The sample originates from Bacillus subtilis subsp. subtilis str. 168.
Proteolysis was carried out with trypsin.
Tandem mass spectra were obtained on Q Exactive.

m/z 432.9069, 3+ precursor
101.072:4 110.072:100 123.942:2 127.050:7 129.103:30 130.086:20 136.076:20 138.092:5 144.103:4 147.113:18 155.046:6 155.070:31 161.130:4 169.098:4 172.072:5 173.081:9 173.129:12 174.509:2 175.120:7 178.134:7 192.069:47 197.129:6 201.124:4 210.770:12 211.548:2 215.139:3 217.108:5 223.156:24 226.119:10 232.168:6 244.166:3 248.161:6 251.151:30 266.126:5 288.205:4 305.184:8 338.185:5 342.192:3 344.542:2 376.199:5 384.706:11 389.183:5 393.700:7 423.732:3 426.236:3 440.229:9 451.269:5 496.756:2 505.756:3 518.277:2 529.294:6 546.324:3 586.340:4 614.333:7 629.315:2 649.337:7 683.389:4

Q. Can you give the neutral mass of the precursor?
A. 1295.699 Da = 3 × (m/z − 1.00728).

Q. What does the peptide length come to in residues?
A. 11 amino acid residues.

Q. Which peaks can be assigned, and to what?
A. 147.11 -> y(1) +K, 248.16 -> y(2) +T, 305.18 -> y(3) +G, 546.32 -> y(5) +QI, 683.39 -> y(6) +H, 342.19 -> y(6)^2, 423.73 -> y(7)^2 +Y, 251.15 -> b(2) +HL, 338.19 -> b(3) +S, 451.27 -> b(4) +I, 614.33 -> b(5) +Y, 376.20 -> b(6)^2 +H, 440.23 -> b(7)^2 +Q, 129.10 -> y(1)-18, 130.09 -> y(1)-17, 201.12 -> y(4)-17^2, 529.29 -> y(5)-17, 223.16 -> a(2), 586.34 -> a(5), 266.13 -> internal-HQ, 101.07 -> Imm-Q, 110.07 -> Imm-H, 136.08 -> Imm-Y

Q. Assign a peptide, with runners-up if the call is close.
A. HLSIYHQIGTK
Chance of being right: 0.99
Runners-up: n/a

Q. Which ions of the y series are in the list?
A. y1, y2, y3, y5, y6 and y7.

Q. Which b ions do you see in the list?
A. b2, b3, b4, b5, b6 and b7.

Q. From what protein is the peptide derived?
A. Uncharacterized protein YjcH (yjcH, O31630), residues 172 to 182.